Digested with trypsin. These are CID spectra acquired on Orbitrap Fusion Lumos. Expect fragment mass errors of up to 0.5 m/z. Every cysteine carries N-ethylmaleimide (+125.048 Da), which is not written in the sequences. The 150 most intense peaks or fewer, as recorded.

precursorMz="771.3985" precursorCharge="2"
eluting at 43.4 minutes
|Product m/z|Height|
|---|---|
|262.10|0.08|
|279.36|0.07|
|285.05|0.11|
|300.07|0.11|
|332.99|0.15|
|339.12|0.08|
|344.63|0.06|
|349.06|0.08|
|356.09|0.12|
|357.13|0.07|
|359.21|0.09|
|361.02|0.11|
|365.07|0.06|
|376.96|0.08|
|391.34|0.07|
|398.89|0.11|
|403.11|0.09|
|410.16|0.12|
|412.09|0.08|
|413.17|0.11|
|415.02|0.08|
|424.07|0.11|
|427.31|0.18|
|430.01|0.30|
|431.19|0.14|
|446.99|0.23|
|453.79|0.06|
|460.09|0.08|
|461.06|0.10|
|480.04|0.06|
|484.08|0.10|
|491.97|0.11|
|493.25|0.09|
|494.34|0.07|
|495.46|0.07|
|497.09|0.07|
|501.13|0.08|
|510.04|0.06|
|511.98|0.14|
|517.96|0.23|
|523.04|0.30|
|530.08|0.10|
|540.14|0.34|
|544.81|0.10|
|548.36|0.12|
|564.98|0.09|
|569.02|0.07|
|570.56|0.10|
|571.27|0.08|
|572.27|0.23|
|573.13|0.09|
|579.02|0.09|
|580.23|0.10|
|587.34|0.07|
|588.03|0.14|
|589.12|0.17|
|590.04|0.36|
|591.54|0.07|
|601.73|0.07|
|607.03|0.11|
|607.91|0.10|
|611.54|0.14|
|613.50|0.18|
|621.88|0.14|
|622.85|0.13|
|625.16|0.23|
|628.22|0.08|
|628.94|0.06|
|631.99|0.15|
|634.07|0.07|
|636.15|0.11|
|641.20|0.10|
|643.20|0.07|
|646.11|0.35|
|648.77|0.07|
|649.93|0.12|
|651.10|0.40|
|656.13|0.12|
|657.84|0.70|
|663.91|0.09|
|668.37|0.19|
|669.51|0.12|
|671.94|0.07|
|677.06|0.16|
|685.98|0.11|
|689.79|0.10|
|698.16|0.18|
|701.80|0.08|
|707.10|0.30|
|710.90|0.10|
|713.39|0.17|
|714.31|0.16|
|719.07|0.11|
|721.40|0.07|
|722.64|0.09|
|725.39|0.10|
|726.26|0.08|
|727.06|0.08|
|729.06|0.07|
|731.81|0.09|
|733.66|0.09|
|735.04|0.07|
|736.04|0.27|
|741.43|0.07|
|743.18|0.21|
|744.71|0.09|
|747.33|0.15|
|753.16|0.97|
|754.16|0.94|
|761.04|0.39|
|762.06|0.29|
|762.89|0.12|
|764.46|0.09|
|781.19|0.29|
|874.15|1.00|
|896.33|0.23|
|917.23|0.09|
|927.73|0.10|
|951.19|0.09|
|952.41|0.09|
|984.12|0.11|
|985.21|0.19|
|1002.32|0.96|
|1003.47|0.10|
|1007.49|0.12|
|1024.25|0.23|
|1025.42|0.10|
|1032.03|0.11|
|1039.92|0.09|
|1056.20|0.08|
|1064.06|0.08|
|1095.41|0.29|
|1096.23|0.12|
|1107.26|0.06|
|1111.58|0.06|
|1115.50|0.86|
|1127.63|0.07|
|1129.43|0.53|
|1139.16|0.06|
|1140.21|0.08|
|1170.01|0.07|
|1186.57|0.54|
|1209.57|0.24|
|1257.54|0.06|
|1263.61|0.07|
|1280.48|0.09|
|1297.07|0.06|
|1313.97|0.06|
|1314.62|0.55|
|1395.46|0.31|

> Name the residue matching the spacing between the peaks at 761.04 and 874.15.
The separation is 113.11, consistent with leucine or isoleucine (L/I) at residue mass 113.08.

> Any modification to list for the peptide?
No modification to report.

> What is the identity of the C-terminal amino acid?
Lysine (K).

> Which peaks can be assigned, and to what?
874.15 -> y8, 1002.32 -> y9, 1115.50 -> y10, 657.84 -> y13^2, 1314.62 -> y13, 1186.57 -> y11, 761.04 -> y7, 646.11 -> y6, 540.14 -> b6, 1395.46 -> b14, 523.04 -> b6-NH3, 1095.41 -> b11, 781.19 -> b8, 1209.57 -> b12, 446.99 -> y4, 517.96 -> y5, 896.33 -> b9, 1024.25 -> b10, 668.37 -> b7, 332.99 -> y3, 410.16 -> b5-NH3, 356.09 -> b4, 1096.23 -> b11 13C, 285.05 -> b3, 1025.42 -> b10 13C, 1003.47 -> y9 13C, 1280.48 -> b13, 339.12 -> b4-NH3, 262.10 -> y2, 501.13 -> y5-NH3, 1263.61 -> b13-NH3, 1257.54 -> y12

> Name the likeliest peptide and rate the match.
NIGAALQIDQANADK (99%)

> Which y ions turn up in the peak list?
y2, y3, y4, y5, y6, y7, y8, y9, y10, y11, y12 and y13.

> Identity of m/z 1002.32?
m/z 1002.32 is assigned as y9, that is, the last 9 residues (QIDQANADK), charge 1+.